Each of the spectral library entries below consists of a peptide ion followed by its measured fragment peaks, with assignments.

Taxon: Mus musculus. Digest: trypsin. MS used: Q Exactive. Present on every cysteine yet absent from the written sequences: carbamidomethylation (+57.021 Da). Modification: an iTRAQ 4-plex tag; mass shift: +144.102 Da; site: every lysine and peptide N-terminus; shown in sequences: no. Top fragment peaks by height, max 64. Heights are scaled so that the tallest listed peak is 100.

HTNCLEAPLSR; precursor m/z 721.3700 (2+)
(110.071 14) imm(H);(145.108 11) intact tag
(158.092 4) y1-NH3;(163.119 3)
(175.119 18) y1;(183.076 21)
(183.149 3);(188.150 4)
(188.155 3);(201.087 4)
(202.082 5);(216.146 12)
(245.124 5) y2-NH3;(251.150 4)
(253.075 34);(255.108 4)
(262.151 5) y2;(267.108 6)
(270.108 10);(281.070 25)
(288.119 5);(291.214 12)
(315.154 5);(317.194 6)
(336.112 8);(345.189 36)
(363.198 7);(364.107 6)
(380.193 3);(382.117 11)
(384.151 7);(402.161 3)
(433.128 4);(451.267 3)
(455.260 10) y4-NH3;(464.262 17)
(465.266 35);(472.287 15) y4
(478.150 6);(492.259 48)
(493.261 100);(496.159 5)
(501.230 5);(543.325 20) y5
(563.330 4);(564.334 18)
(565.181 4);(591.327 8)
(592.329 44);(608.278 3)
(612.273 4);(629.299 16)
(656.192 4);(672.367 12) y6
(693.376 5);(742.385 14)
(785.453 9) y7;(855.471 8)
(942.500 31);(945.481 9) y8
(1041.571 8);(1059.525 6) y9
(1155.613 5);(1160.573 5) y10
Conf.: 0.99